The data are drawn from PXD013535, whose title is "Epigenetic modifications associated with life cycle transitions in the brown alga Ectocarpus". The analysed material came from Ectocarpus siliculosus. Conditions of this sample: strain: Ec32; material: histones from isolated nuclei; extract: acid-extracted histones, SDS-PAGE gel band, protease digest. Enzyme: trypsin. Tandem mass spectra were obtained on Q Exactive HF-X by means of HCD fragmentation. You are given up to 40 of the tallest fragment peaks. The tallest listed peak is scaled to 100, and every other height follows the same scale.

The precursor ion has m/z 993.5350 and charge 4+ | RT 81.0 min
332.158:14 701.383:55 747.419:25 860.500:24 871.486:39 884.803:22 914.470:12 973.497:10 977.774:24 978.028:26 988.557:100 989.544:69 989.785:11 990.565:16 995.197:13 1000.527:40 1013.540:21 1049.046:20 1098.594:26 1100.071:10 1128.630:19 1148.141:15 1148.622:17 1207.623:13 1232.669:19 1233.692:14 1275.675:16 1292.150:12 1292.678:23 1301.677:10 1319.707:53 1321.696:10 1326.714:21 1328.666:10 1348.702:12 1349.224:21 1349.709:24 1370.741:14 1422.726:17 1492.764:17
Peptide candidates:
1. VRNLTYLQPFSPM[Oxidation]LVVAHTNDVALFKEGLPASDAIK [0.90]
Mods: oxidation on M13 | Monoisotopic mass: 3970.1026 Da | Precursor error: +2.1 ppm | Protein match: Spondin domain-containing protein (Esi_0057_0084, D7G4K4) | Position in protein: 26-61 | Organism: Ectocarpus siliculosus | Order not shown by the fragments: V1-Y6, P9-F10, P12-L14, H18-A23, G28-L29, P30-K36
Fragment matches:
332.158 14 int. PFS
701.383 55 y7
747.419 25 b6
860.500 24 b7
871.486 39 y9
884.803 22 y25^3+
914.470 12 n/a
973.497 10 n/a
977.774 24 n/a
978.028 26 n/a
988.557 100 b8
989.544 69 n/a
989.785 11 n/a
990.565 16 n/a
995.197 13 y28^3+
1000.527 40 y10
1013.540 21 y19^2+
1049.046 20 y20^2+
1098.594 26 y21^2+
1100.071 10 n/a
1128.630 19 y11
1148.141 15 y22^2+
1148.622 17 n/a
1207.623 13 n/a
1232.669 19 b10
1233.692 14 n/a
1275.675 16 y12
1292.150 12 b23^2+
1292.678 23 n/a
1301.677 10 b11-H2O
1319.707 53 b11
1321.696 10 n/a
1326.714 21 y25^2+
1328.666 10 n/a
1348.702 12 b24^2+
1349.224 21 n/a
1349.709 24 n/a
1370.741 14 y13-H2O
1422.726 17 n/a
1492.764 17 n/a